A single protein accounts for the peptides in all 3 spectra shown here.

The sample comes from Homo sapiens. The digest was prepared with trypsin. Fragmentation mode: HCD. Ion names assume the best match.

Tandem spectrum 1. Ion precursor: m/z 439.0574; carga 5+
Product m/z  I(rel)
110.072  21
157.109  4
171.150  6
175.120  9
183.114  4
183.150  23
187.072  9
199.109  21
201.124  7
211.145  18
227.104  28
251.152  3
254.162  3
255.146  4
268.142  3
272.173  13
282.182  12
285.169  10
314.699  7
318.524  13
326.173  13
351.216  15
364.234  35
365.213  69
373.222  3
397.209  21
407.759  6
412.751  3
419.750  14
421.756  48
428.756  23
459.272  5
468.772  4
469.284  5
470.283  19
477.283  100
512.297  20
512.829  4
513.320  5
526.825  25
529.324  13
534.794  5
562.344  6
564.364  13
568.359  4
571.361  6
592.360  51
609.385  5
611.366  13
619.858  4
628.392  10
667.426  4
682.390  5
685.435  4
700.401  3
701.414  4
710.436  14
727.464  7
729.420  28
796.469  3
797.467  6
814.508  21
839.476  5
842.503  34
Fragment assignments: 477.283 (y8(2+)); 365.213 (b6(2+)); 592.360 (b5); 421.756 (b7(2+)); 364.234 (y6(2+)); 842.503 (b7); 729.420 (b6); 227.104 (int. PE); 526.825 (b9(2+)); 183.150 (int. PL-CO); 428.756 (y7(2+)); 110.072 (Imm-H); 814.508 (a7); 199.109 (int. PE-CO); 397.209 (int. PLAD); 512.297 (y4-NH3); 470.283 (b8(2+)); 211.145 (int. PL); 419.750 (y7-H2O(2+)); 710.436 (y6-NH3); 611.366 (y5-NH3); 272.173 (y2); 318.524 (y8(3+)); 326.173 (int. PEV); 564.364 (a5); 529.324 (y4); 282.182 (int. PLA); 628.392 (y5); 285.169 (b2); 175.120 (y1); 187.072 (int. AD); 314.699 (y5(2+)); 727.464 (y6); 201.124 (int. VT); 562.344 (b10(2+)); 682.390 (int. PEVVTR); 534.794 (y9(2+)); 839.476 (y7-NH3); 255.146 (y2-NH3); 157.109 (y1-H2O); 183.114 (int. VT-H2O); 619.858 (b11(2+)); 468.772 (y8-NH3(2+)); 251.152 (int. LH); 412.751 (b7-H2O(2+)); 254.162 (y2-H2O); 268.142 (b2-NH3)
Call: RQPPLHLPLADPEVVTRPR (prob. 99%)

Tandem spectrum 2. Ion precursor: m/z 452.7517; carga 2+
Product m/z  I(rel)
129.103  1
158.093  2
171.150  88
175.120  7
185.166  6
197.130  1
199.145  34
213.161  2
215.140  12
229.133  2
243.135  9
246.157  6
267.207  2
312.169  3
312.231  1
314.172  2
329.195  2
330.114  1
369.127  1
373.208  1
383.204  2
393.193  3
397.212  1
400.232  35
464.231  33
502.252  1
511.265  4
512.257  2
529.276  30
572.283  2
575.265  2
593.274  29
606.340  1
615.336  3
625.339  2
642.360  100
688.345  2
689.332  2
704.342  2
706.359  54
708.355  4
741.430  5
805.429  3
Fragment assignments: 642.360 (y6-CH4SO); 171.150 (a2); 706.359 (y6); 400.232 (y4-CH4SO); 199.145 (b2); 464.231 (y4); 529.276 (y5-CH4SO); 593.274 (y5); 215.140 (int. LE-CO); 243.135 (int. LE); 175.120 (y1); 246.157 (y2); 185.166 (int. VL-CO); 741.430 (y7-CH4SO); 805.429 (y7); 393.193 (y3); 158.093 (y1-NH3); 329.195 (y3-CH4SO); 213.161 (int. VL); 575.265 (y5-H2O); 229.133 (y2-NH3); 314.172 (int. LEA); 688.345 (y6-H2O); 689.332 (y6-NH3); 312.231 (b3)
Call: VVLEAM(ox)AR (prob. 99%)

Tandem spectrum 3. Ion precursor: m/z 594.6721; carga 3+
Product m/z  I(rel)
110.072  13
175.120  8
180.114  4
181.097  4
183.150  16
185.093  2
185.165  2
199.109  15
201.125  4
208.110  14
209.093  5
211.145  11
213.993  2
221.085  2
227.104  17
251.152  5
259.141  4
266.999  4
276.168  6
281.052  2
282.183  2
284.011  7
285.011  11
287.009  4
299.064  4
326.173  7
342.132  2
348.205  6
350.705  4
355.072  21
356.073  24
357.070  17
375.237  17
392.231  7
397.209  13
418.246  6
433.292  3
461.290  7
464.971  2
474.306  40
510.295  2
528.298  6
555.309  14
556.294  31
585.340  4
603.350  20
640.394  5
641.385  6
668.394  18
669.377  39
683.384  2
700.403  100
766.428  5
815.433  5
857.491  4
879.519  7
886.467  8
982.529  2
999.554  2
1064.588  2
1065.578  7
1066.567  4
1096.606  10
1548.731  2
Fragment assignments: 700.403 (y6); 474.306 (y4); 669.377 (b6-NH3); 556.294 (b5-NH3); 603.350 (y5); 668.394 (b6-H2O); 375.237 (y3); 227.104 (int. PE); 183.150 (int. PL-CO); 199.109 (int. PE-CO); 555.309 (b5-H2O); 208.110 (b2-H2O); 397.209 (int. PLAD); 110.072 (Imm-H); 211.145 (int. PL); 1096.606 (y10); 175.120 (y1); 886.467 (y8); 326.173 (int. PEV); 392.231 (b7(2+)); 461.290 (int. PLHL); 1065.578 (b10-NH3); 879.519 (b8-NH3); 418.246 (b4-H2O); 276.168 (y2); 348.205 (int. PLH); 766.428 (b7-NH3); 209.093 (b2-NH3); 815.433 (y7); 251.152 (int. LH); 201.125 (int. VT); 259.141 (y2-NH3); 585.340 (y5-H2O); 350.705 (y6(2+)); 342.132 (int. DPE); 282.183 (int. PLA); 982.529 (y9-NH3); 1064.588 (b10-H2O); 999.554 (y9)
Call: QPPLHLPLADPEVVTR (prob. 99%)

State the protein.
Rho GTPase-activating protein SYDE1 (SYDE1, Q6ZW31).

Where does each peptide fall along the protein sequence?
VVLEAMAR (494-501), RQPPLHLPLADPEVVTRPR (620-638), QPPLHLPLADPEVVTR (621-636).

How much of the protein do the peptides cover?
They account for 27 of the protein's 735 residues (4%).